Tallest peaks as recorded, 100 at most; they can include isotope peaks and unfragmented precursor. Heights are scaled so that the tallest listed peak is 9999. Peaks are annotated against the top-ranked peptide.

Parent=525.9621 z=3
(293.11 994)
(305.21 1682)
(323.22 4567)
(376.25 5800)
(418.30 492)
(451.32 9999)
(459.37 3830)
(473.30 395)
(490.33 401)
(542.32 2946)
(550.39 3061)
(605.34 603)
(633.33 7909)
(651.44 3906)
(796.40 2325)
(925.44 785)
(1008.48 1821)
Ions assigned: [(451.32, "y1 +K(+304.21)"), (550.39, "y2 +V"), (651.44, "y3 +T"), (376.25, "b1 +(+304.21)-A"), (473.30, "b2 +P"), (633.33, "b3 +C(+57.02)"), (796.40, "b4 +Y"), (925.44, "b5 +E"), (1008.48, "b6-H2O"), (605.34, "a3"), (293.11, "int YE"), (305.21, "whole tag")]
Peptide call: (+304.21)-APC(+57.02)YETVK(+304.21)
Confidence: high, 99%
Alternatives: none found
Mods: a TMTpro tag on the N-terminus, carbamidomethylation on C3 and a TMTpro tag on K8
Formula: C58[13C]14H116N12[15N]4O20S
Calculated monoisotopic mass: 1574.8624 Da
Mass error: +1.3 ppm
Intensity explained: 76%
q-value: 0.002
Protein: Tetraspanin-4 (TSPAN4, O14817)
Taxon: Homo sapiens
Measured neutral mass: 1574.864 Da

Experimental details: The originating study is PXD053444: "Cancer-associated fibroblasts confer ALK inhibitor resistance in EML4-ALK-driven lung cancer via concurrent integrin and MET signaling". In terms of species, the sample is from Homo sapiens. Experimental condition: run type: fraction series; extract: whole proteome (no phospho-enrichment); tmt channels: vehicle (DMSO) or ALK inhibitor (AL1), monoculture or coculture with fibroblasts, 4 replicates each; fraction: 14. The enzyme used for digestion was trypsin. Acquisition was done on Q Exactive.